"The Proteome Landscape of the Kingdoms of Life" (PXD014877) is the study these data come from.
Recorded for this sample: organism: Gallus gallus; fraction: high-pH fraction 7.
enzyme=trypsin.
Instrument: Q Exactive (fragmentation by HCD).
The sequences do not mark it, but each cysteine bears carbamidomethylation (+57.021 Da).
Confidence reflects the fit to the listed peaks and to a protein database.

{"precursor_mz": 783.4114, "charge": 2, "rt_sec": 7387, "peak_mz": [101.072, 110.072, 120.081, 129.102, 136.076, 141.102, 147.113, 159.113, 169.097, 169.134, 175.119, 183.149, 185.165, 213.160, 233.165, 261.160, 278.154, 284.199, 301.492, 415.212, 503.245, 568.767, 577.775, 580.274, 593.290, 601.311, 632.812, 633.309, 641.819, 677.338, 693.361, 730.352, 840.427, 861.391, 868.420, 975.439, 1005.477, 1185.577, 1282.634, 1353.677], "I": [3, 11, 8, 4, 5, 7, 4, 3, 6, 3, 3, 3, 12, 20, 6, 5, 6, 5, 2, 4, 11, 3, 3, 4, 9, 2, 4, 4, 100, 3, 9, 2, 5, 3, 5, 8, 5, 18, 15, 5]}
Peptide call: VLAPPINMESVHMK (confidence 99%)
PTMs: none; Formula: C69H116N18O19S2; Calculated monoisotopic mass: 1564.8106 Da; Matched intensity: 75%; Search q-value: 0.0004; Protein match: Coatomer subunit delta (ARCN1, Q5ZL57); Residues: 263-276; Organism: Gallus gallus; Residues whose order the peaks leave open: V1-L2, P5-I6, S10-V11
Annotated peaks: 147.113 = y1+; 278.154 = y2+; 415.212 = y3+; 601.311 = y5+; 730.352 = y6+; 861.391 = y7+; 975.439 = y8+; 1185.577 = y10+; 593.290 = y10++; 1282.634 = y11+; 641.819 = y11++; 1353.677 = y12+; 677.338 = y12++; 213.160 = b2+; 284.199 = b3+; 129.102 = y1-H2O+; 632.812 = y11-H2O++; 633.309 = y11-NH3++; 185.165 = a2+; 141.102 = internal-AP-CO; 169.097 = internal-AP; 110.072 = Imm-H